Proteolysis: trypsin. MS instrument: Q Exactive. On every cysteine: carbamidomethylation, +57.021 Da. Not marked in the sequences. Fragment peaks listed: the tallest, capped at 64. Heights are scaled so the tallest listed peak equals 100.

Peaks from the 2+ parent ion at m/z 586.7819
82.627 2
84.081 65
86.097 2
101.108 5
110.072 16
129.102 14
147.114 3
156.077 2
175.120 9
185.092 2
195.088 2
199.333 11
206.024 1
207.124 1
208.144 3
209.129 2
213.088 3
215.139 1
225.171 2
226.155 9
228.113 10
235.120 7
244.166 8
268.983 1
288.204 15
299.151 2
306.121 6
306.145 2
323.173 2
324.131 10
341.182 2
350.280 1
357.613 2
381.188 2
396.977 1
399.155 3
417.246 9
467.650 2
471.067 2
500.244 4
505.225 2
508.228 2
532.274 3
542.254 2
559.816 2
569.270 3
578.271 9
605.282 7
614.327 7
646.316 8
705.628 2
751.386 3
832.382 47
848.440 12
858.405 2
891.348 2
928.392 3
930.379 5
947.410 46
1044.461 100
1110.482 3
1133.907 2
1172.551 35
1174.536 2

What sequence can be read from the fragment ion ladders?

Since the precursor at m/z 586.7819 has charge 2+, its neutral mass is 1171.549 Da.

y series, reading in from the C-terminus, initial value water plus a proton (19.018):
y1 175.120: +156.102 = R
y2 288.204: +113.084 = L/I
y3 417.246: +129.042 = E
y4 532.274: +115.028 = D
y5 646.316: +114.042 = N
y? 832.382: +186.066 = a gap that could be W, or A + D, or E + G
y? 947.410: +115.028 = D
y? 1044.461: +97.051 = P
Interval from the last y ion to the full peptide (MH+): 128.10 = K

b ions, from the N-terminus, starting at a proton (1.007):
b2 226.155: +225.148 = a gap that could be K + P
b3 341.182: +115.027 = D

So far the sequence reads KPD<gap 186.066>NDELR, with masses in place of the unread parts. Read L as L or I.

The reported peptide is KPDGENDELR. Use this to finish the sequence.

GE accounts for the 186.066 gap (calc. 186.064).
Total: 1171.547 Da calculated, 1171.549 Da from the precursor.

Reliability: very high
Ions assigned:
1044.461 y9
84.081 imm(K-NH3)
832.382 y7
947.410 y8
1172.551 parent
288.204 y2
417.246 y3
175.120 y1
226.155 b2
578.271 parent-NH3(2+)
646.316 y5
101.108 a1
930.379 y8-NH3
208.144 b2-H2O
532.274 y4
213.088 internal PD
86.097 imm(L/I)
341.182 b3
209.129 b2-NH3
323.173 b3-H2O
185.092 internal PD-CO